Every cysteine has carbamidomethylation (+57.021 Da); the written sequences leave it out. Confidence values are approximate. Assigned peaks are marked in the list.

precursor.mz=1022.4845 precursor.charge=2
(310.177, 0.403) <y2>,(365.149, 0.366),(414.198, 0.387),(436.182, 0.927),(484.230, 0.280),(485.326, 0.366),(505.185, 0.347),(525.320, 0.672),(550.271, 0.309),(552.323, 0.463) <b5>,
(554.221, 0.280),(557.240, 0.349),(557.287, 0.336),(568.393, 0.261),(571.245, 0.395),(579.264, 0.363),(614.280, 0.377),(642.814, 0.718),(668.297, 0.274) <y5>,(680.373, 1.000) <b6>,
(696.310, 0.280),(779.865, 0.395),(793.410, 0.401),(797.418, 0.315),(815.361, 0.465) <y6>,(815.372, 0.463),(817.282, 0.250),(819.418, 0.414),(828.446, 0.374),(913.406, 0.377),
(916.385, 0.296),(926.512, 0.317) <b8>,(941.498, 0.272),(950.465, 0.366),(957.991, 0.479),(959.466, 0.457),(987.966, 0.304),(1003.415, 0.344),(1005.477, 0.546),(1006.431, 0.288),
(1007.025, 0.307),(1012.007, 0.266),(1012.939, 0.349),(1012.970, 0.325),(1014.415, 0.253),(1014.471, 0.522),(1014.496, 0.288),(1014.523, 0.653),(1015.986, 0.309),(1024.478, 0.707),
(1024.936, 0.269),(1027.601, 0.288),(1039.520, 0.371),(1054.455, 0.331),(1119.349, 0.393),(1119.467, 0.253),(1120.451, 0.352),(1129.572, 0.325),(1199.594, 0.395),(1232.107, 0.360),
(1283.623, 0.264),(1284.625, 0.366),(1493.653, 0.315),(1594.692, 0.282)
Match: TTLVHQFVDSTFENDYK
Assignment confidence: probable, 90%
Modified residues: none; Matched intensity: 12%; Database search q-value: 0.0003; From protein: Roadblock/LAMTOR2 domain-containing protein (NEF87_002141, A0ABY6HTH6); Residues: 173-189; Species: Candidatus Lokiarchaeum; Precursor neutral mass: 2042.954 Da; Order taken from the database: T1-H5, F7-V8, D9-T11, E13-D15, Y16-K17

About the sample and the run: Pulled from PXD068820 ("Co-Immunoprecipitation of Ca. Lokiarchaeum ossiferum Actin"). Source organism: Candidatus Lokiarchaeum ossiferum. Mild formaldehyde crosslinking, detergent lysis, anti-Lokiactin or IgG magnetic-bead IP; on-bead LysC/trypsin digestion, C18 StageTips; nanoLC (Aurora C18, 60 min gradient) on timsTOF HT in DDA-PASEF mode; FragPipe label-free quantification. Recorded for this sample: material: formaldehyde-crosslinked cell lysate; treatment: IgG beads (control); extract: immunoprecipitation, on-bead digest. The protein sample was treated with trypsin for digestion. The mass spectrometer was timsTOF HT.